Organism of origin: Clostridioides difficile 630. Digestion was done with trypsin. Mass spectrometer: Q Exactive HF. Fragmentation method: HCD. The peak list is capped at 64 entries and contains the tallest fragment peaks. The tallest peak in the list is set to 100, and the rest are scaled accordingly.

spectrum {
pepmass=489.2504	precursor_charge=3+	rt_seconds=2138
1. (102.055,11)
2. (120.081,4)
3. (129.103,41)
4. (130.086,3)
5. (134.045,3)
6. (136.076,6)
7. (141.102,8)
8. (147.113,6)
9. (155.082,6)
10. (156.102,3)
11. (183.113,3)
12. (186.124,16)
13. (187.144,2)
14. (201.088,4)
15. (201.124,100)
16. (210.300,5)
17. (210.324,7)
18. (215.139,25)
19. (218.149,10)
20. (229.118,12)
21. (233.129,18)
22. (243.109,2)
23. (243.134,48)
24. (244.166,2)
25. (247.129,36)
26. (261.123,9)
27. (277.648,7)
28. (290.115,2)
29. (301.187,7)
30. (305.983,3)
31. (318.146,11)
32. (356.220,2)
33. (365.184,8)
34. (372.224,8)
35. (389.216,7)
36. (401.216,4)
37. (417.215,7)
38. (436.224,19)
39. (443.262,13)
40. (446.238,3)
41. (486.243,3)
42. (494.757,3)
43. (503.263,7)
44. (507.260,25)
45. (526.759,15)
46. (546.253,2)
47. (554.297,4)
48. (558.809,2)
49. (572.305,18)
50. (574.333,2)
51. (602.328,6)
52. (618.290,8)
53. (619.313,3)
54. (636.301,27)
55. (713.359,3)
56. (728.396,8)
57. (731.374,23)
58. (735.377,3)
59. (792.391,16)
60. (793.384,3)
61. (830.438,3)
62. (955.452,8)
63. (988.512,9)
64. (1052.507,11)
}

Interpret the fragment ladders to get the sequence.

Neutral mass 1464.729 Da (precursor m/z 489.2504, 3+).

The y-ion series, read from the C-terminus, with a start of 19.018 (water plus a proton):
y1 147.113: +128.095 = K
y2 218.149: +71.036 = A
y3 365.184: +147.035 = M(+15.99)
y4 436.224: +71.040 = A
y5 507.260: +71.036 = A
y6 636.301: +129.041 = E
y7 735.377: +99.076 = V
y8 792.391: +57.014 = G
y9 955.452: +163.061 = Y
y10 1052.507: +97.055 = P
Remainder from the last y ion to MH+: 413.23 = a stretch that the mass alone does not identify

The b series is read from the N-terminus and starts from a proton (1.007):
b2 229.118: +228.111 = a gap (could be D + L/I, or E + V, or M + P, in either order)
b ion 731.374: +502.256 = a stretch that the mass alone does not identify
b ion 830.438: +99.064 = V

Across the two ladders, b 229.118 to the complement of y 1052.507: 185.12 = a gap (could be G + K, in either order)

Result: {228.111}{185.12}PYGVEAAM(+15.99)AK, incomplete where a mass is shown.

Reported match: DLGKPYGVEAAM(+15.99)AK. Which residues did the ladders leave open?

The gap of 228.111 is DL, calculated 228.111.
The gap of 185.12 is GK, calculated 185.116.
The peptide's calculated mass is 1464.728 Da.

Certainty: 0.99
Interpreted peaks:
* 102.055 = imm(E)
* 129.103 = y1-H2O
* 130.086 = y1-NH3
* 136.076 = imm(Y)
* 147.113 = y1
* 186.124 = int(GK)
* 201.088 = int(EA)
* 201.124 = a2
* 218.149 = y2
* 229.118 = b2
* 233.129 = int(PY-CO)
* 261.123 = int(PY)
* 290.115 = int(AAM(+15.99))
* 301.187 = y3-CH4SO
* 318.146 = int(PYG)
* 365.184 = y3
* 372.224 = y4-CH4SO
* 389.216 = int(KPY)
* 417.215 = int(PYGV)
* 436.224 = y4
* 443.262 = y5-CH4SO
* 446.238 = int(GKPY)
* 494.757 = y10-CH4SO^2+
* 507.260 = y5
* 526.759 = y10^2+
* 546.253 = int(PYGVE)
* 572.305 = y6-CH4SO
* 618.290 = y6-H2O
* 619.313 = y12^2+
* 636.301 = y6
* 713.359 = b7-H2O
* 728.396 = y8-CH4SO
* 731.374 = b7
* 735.377 = y7
* 792.391 = y8
* 830.438 = b8
* 955.452 = y9
* 988.512 = y10-CH4SO
* 1052.507 = y10